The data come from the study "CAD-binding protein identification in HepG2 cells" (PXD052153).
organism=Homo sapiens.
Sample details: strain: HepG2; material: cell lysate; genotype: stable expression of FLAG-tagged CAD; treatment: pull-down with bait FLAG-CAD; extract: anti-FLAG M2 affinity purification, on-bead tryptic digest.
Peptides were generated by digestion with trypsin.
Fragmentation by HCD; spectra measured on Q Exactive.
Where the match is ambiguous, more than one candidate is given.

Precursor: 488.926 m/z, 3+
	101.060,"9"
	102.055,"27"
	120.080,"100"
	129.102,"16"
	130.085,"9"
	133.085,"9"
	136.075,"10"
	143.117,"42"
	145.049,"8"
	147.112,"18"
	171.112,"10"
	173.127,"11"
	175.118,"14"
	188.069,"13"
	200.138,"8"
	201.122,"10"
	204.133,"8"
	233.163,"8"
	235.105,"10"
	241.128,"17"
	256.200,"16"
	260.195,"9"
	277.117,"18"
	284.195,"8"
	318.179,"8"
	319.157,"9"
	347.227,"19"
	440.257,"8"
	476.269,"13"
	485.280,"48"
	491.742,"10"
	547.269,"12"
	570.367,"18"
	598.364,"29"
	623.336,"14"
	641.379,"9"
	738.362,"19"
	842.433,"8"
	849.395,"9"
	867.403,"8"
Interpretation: [Carbamidomethyl]-TRLGLEDFESLK
How sure: 0.55
Could also be: none of these (confidence 0.45)
Precursor neutral mass: 1463.756 Da
Fragment ions:
immonium E 102.055
immonium F 120.080
y1-H2O+ 129.102
y1-NH3+ 130.085
LG-CO internal 143.117
y1+ 147.112
LG internal 171.112
SL-CO internal 173.127
SL internal 201.122
y2+ 260.195
FE internal 277.117
LGL internal 284.195
y3+ 347.227
y4+ 476.269
b4+ 485.280
a5+ 570.367
b5+ 598.364
y5+ 623.336
y6+ 738.362
b7+ 842.433
y7-H2O+ 849.395
y7+ 867.403